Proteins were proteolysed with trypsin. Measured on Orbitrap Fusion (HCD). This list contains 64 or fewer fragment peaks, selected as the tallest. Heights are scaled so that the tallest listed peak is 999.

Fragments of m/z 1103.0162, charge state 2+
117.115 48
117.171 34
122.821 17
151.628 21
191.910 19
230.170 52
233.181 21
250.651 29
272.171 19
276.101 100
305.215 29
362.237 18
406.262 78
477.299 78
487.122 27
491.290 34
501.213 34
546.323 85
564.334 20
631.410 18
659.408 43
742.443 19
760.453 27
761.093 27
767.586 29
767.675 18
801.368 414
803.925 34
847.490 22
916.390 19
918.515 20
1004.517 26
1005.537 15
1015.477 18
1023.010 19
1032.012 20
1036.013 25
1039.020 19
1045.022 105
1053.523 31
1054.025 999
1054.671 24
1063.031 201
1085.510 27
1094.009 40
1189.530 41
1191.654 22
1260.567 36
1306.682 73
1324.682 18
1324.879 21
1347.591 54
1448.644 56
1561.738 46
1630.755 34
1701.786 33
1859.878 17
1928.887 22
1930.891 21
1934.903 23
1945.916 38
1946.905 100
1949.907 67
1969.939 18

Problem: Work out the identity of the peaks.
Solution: y2 +PC(+57.02) = 276.101; y4 +PQ = 501.213; y7 +GSR = 801.368; y8 +D = 916.390; y11 +SSV = 1189.530; y12 +A = 1260.567; y13 +S = 1347.591; y14 +T = 1448.644; y15 +L = 1561.738; b1 +(+304.21)-T = 406.262; b2 +A = 477.299; y16-H3PO4 = 1630.755; y17-H3PO4 = 1701.786; b3-H3PO4 = 546.323; b4-H3PO4 = 659.408; b5-H3PO4 = 760.453; b6-H3PO4 = 847.490; b7-H3PO4 = 918.515; b10-H3PO4 = 1191.654; b11-H3PO4 = 1306.682; b14-H3PO4 2+ = 803.925; precursor-H3PO4 2+ = 1054.025; precursor-H2O 2+ = 1094.009; whole tag = 305.215

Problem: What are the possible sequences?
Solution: (+304.21)-TAS(+79.97)LTSASSVDGSRPQPC(+57.02)
Est. probability: 98%

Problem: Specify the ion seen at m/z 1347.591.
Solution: m/z 1347.591 is labelled y13, which refers to the last 13 residues (SASSVDGSRPQPC), charge 1+.

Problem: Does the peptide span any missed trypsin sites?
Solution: The peptide contains none.

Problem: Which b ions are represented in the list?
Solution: b1 and b2.